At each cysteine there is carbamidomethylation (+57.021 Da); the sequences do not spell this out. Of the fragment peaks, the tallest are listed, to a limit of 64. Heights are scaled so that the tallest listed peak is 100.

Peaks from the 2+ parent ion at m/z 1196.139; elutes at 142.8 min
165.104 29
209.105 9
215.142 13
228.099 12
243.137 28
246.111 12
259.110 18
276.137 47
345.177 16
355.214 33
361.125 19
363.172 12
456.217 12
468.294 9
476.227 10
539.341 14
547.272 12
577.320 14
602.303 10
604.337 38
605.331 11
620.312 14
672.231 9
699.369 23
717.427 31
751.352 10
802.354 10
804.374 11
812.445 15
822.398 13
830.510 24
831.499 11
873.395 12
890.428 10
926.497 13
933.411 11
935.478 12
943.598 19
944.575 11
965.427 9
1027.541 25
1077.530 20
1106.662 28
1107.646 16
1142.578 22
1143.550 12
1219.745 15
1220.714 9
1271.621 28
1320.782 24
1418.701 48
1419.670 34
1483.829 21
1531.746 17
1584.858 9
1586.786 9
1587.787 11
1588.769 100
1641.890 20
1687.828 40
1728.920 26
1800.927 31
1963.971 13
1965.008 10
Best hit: IEFDSASGTYTLYLIIGDATLK
Confidence: 0.99
Calculated mass: 2390.2257 Da | Share of listed intensity explained: 28% | Cleavages seen: 12 of 21 | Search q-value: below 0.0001 | Organism: Homo sapiens | Residues whose order the peaks leave open: I1-E2, F3-A6, G17-K22
Ions assigned: 604.337 is y(6), 717.427 is y(7), 243.137 is b(2), 1106.662 is y(10), 1728.920 is y(16), 1320.782 is y(12), 830.510 is y(8), 1483.829 is y(13), 1641.890 is y(15), 943.598 is y(9), 1219.745 is y(11), 812.445 is y(15)-H2O++, 215.142 is a(2), 246.111 is internal SAS, 935.478 is y(18)-NH3++, 228.099 is internal SAS-H2O, 1584.858 is y(14)
Looks chimeric with: FQSSAVMALQEACEAYLVGLFEDTNLCAIHAK (3+), giving 276.137 is b(2), 355.214 is y(3), 363.172 is b(3), 620.312 is b(6), 699.369 is y(6), 751.352 is b(7), 926.497 is y(8), 1027.541 is y(9), 1142.578 is y(10), 1271.621 is y(11)

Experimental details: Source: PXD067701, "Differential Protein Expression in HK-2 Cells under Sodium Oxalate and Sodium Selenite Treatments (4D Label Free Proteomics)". Source organism: Homo sapiens. The sample: strain: HK-2; material: cells. Enzymatic digestion was performed using trypsin. Instrument and fragmentation method: Q Exactive, HCD.